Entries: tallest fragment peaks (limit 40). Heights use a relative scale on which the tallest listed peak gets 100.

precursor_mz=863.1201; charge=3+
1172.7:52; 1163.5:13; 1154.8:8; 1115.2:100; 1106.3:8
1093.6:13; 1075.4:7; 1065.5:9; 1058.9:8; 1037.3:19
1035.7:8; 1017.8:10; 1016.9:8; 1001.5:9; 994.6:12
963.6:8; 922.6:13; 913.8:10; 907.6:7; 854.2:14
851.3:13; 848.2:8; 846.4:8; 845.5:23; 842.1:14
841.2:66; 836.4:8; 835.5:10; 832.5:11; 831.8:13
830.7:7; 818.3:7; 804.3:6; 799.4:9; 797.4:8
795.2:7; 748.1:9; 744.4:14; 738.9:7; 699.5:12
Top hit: EKAEELGIEPLATIVSYGTAGVDPK - probable, 90%
Modified residues: none
Formula: C115H187N27O40
Monoisotopic mass: 2586.3429 Da
Share of listed intensity explained: 59%
Bonds covered: 8 of 24
Protein match: Acetyl-CoA acetyltransferase (thlA, Q18AR0)
Protein's organism: Clostridioides difficile
Ions assigned: 738.9 -> b14-18^2+, 744.4 -> y8, 748.1 -> b14^2+, 795.2 -> y16^2+, 797.4 -> b15^2+, 841.2 -> b16^2+, 907.6 -> y9, 922.6 -> b17^2+, 994.6 -> y10, 1001.5 -> y20^2+ or b19^2+, 1037.3 -> b20^2+, 1065.5 -> b21^2+ or y21^2+, 1093.6 -> y11, 1106.3 -> b22-18^2+, 1115.2 -> b22^2+, 1172.7 -> b23^2+

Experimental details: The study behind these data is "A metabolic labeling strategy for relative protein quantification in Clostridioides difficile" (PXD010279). The sample is from Clostridioides difficile 630. Proteolytic enzyme: trypsin. Measured on LTQ Orbitrap Velos (CID). Fragment m/z values are accurate only to about 0.5.